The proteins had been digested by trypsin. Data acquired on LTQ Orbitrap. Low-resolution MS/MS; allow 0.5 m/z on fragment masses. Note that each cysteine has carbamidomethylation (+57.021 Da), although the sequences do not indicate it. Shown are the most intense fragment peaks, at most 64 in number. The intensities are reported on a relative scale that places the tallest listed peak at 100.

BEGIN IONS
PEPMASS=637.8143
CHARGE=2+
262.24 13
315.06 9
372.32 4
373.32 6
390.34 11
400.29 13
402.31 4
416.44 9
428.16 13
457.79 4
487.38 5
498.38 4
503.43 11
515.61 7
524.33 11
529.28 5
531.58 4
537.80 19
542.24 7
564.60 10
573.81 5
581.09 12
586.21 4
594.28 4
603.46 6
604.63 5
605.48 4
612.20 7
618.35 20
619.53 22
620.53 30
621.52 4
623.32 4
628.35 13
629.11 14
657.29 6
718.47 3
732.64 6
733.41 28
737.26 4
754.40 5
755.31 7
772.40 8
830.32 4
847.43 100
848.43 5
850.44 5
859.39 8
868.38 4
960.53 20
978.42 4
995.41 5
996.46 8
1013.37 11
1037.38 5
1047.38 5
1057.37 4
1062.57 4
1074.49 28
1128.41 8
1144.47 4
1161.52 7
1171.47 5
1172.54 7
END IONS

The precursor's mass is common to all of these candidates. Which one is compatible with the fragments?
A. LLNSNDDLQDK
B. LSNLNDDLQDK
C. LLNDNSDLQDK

Candidate B. Looking at matched b and y ions, we get 15 for A, 18 for B and 11 for C.

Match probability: 0.99
Matched peaks:
262.24 → y_2
315.06 → b_3
372.32 → y_3-H2O
390.34 → y_3
400.29 → a_4
428.16 → b_4
503.43 → y_4
524.33 → b_5-H2O
537.80 → y_9(2+)
542.24 → b_5
618.35 → y_5
629.11 → parent-H2O(2+)
657.29 → b_6
733.41 → y_6
754.40 → b_7-H2O
755.31 → b_7-NH3
772.40 → b_7
830.32 → y_7-NH3
847.43 → y_7
848.43 → y_7 isotope
868.38 → b_8-NH3
960.53 → y_8
995.41 → b_9-H2O
996.46 → b_9-NH3
1013.37 → b_9
1074.49 → y_9
1144.47 → y_10-NH3
1161.52 → y_10